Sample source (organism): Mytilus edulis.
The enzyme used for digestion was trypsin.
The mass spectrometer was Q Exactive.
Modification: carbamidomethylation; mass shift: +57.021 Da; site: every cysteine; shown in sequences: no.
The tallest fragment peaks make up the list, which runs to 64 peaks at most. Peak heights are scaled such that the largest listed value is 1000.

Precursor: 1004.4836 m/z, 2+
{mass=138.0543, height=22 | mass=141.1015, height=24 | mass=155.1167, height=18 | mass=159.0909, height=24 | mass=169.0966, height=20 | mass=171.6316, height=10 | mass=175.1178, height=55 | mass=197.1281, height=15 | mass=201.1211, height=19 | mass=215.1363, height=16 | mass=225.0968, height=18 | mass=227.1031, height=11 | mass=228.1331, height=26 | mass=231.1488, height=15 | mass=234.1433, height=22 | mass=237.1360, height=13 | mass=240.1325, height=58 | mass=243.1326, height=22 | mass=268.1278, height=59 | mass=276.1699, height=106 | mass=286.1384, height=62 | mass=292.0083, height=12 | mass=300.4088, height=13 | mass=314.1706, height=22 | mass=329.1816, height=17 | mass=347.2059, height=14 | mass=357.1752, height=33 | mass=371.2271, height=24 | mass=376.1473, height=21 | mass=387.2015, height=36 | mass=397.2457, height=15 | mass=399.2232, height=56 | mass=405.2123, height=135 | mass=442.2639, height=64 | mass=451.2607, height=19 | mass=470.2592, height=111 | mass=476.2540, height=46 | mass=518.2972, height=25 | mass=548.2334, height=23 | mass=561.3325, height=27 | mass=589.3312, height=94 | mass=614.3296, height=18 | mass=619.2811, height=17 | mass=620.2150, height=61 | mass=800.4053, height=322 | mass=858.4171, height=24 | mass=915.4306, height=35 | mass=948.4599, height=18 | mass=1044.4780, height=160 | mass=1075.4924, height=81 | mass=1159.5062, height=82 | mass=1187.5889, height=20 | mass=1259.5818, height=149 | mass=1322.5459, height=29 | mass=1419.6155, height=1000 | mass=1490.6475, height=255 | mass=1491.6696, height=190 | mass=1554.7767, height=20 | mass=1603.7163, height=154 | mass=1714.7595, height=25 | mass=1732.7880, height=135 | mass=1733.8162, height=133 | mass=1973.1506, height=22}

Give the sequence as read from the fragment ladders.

Charge 2+ and m/z 1004.4836 put the neutral mass of the precursor at 2006.953 Da.

y fragments, read from the C-terminus, starting with one water and one proton (19.018):
y1 175.1178: +156.1000 = R
y3 451.2607: +276.1429 = maybe L/I + Y; order not shown
y4 614.3296: +163.0689 = Y
y5 800.4053: +186.0757 = W
y6 915.4306: +115.0253 = D
y7 1044.4780: +129.0474 = E
y8 1159.5062: +115.0282 = D
y10 1419.6155: +260.1093 = maybe L/I + M(+15.99), or P + Y; order not shown
y11 1490.6475: +71.0320 = A
y12 1603.7163: +113.0688 = L/I
Gap between the last y ion and the whole peptide (MH+): 404.24 = an unresolved gap

Starting from a proton (1.007), the b series reads from the N-terminus:
b2 276.1699: +275.1626 = maybe F + K; order not shown
b3 405.2123: +129.0424 = E
b4 518.2972: +113.0849 = L/I
b5 589.3312: +71.0340 = A

That gives [275.1626]ELA[260.1093]DEDWY[276.1429]R; these steps do not settle the rest. L stands for leucine or isoleucine, which have the same mass.

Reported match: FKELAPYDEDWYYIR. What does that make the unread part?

- FK: calculated 275.163, observed 275.1626
- PY: calculated 260.116, observed 260.1093
- YI: calculated 276.147, observed 276.1429
Peptide mass: 2006.941 Da (calculated).

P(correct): 0.90
Assignments: 175.1178 = y1, 451.2607 = y3, 614.3296 = y4, 800.4053 = y5, 915.4306 = y6, 1044.4780 = y7, 1159.5062 = y8, 1322.5459 = y9, 1419.6155 = y10, 1490.6475 = y11, 1603.7163 = y12, 1732.7880 = y13, 276.1699 = b2, 405.2123 = b3, 518.2972 = b4, 589.3312 = b5, 1714.7595 = y13-18, 387.2015 = b3-18, 1075.4924 = b9-18, 141.1015 = internal-AP-28, 169.0966 = internal-AP, 215.1363 = internal-EL-28, 243.1326 = internal-EL, 314.1706 = internal-ELA, 371.2271 = internal-KEL, 376.1473 = internal-PYD, 442.2639 = internal-KELA, 620.2150 = internal-PYDED, 159.0909 = immonium W